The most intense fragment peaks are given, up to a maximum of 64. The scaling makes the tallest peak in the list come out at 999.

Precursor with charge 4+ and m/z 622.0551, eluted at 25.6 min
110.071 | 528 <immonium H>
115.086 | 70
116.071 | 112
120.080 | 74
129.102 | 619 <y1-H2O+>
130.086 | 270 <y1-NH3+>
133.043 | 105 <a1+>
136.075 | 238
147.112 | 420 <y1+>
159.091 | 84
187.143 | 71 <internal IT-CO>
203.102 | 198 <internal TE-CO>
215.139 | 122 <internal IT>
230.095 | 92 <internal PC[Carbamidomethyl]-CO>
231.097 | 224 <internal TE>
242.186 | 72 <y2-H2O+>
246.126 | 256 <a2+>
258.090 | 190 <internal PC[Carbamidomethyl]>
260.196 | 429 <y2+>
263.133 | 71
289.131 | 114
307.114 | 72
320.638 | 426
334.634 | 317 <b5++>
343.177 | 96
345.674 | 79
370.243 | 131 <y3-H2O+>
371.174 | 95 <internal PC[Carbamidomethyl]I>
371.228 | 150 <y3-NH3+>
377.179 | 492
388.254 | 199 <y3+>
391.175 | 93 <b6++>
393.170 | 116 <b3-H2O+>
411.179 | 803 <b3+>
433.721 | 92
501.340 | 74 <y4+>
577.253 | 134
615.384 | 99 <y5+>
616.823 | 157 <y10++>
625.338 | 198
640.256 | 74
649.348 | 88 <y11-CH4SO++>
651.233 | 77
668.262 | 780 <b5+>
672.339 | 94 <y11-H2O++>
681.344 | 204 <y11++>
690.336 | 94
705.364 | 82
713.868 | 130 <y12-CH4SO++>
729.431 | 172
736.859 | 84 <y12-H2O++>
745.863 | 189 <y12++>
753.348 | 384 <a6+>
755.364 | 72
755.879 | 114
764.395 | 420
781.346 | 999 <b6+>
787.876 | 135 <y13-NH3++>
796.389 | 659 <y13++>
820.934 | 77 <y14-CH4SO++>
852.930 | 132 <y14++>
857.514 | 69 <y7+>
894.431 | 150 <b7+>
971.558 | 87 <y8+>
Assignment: C[Carbamidomethyl]IHPC[Carbamidomethyl]IITEENM[Oxidation]NKNNIQLK
ID confidence: almost certain
Alternatives: n/a
Modifications: carbamidomethylation on C1, carbamidomethylation on C5 and oxidation on M12 | Elemental formula: C103H173N31O34S3 | Calculated mass: 2484.1923 Da | Share of listed intensity explained: 74% | Protein: Complement factor H-related protein 4 (CFHR4, Q92496) | Organism: Homo sapiens | Measured neutral mass: 2484.191 Da | Order not fixed by the main ion series: C1-H3, P4-C5, N11-M12, K14-N15

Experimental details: The sample comes from Homo sapiens. Recorded for this sample: material: urine; clinical group: healthy; extract: protein fraction (ultrafiltration retentate, digested); fraction: fraction 7-9; method: LC-MS/MS, Q Exactive. MS2 fragmentation method: HCD.